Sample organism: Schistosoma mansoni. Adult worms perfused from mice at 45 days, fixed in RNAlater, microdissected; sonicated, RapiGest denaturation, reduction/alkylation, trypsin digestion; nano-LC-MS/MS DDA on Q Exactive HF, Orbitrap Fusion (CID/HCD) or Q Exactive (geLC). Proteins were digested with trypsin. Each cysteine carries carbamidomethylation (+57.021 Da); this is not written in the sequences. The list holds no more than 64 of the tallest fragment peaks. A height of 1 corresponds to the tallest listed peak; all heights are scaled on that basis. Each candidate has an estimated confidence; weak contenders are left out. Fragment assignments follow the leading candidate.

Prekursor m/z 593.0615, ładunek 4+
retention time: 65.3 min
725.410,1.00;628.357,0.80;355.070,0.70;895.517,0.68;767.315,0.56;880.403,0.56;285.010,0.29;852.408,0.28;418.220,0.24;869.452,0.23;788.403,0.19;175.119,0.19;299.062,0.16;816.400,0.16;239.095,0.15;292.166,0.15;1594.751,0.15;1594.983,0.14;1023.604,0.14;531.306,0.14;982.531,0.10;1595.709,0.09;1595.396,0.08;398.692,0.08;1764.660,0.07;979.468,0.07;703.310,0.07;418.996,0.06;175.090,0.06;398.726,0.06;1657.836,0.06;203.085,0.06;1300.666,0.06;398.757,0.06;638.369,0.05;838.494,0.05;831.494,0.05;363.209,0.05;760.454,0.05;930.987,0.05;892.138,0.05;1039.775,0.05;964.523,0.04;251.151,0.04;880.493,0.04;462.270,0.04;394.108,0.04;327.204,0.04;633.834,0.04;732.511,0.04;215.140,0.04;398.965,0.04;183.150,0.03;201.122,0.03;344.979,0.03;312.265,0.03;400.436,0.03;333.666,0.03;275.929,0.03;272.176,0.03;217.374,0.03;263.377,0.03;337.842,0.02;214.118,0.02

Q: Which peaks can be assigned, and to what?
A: 175.119 is y1, 418.220 is y3, 531.306 is y4, 628.357 is y5, 725.410 is y6, 363.209 is y6^2, 838.494 is y7, 895.517 is y8, 1023.604 is y9, 767.315 is b6, 880.403 is b7, 979.468 is b8, 816.400 is b7-CH4SO, 852.408 is a7, 292.166 is internal YK, 327.204 is internal GLVG, 462.270 is internal YKGL

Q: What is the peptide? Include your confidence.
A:
* M[+15.9949]YRNEGLVGFYKGLPPLWGR (99%)

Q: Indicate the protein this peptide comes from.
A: Phosphate carrier protein, mitochondrial (G4V6T6), residues 157 to 176.